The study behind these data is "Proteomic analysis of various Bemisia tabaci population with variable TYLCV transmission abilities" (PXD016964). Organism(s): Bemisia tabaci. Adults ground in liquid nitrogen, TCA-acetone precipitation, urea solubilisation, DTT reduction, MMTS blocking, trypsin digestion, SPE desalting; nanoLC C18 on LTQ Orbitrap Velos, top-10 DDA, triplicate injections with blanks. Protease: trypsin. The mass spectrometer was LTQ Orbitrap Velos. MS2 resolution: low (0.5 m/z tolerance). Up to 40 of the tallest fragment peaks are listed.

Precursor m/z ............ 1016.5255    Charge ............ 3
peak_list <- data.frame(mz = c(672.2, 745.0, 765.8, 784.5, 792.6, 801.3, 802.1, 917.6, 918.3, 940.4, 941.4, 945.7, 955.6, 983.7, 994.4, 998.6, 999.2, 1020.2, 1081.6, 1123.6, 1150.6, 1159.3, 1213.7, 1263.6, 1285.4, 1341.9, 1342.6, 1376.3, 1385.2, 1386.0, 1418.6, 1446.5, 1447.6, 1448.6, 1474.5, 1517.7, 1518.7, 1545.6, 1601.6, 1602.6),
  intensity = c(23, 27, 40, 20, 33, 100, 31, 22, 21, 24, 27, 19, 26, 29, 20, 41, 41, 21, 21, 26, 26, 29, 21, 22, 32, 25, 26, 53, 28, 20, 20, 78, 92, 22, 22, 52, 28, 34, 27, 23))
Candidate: LVNEKELDAM[Oxidation]LEEAPGPINFTQLLSLF - very likely, 90%
Modifications: oxidation on M10; Monoisotopic mass: 3046.5573 Da; Mass error: -0.9 ppm; Explained intensity: 45%; Taxon: Bemisia tabaci; Cleavage: one end was not made by the enzyme
Matched peaks:
801.3,b14++
1446.5,y13
1376.3,b25-H2O++
1517.7,y14
765.8,b13++
1285.4,b23++
983.7,b18++
1518.7,y14 13C
1385.2,b25++
1601.6,b14
941.4,b8
1341.9,b24++
1602.6,b14 13C
1418.6,y25++
994.4,b9-H2O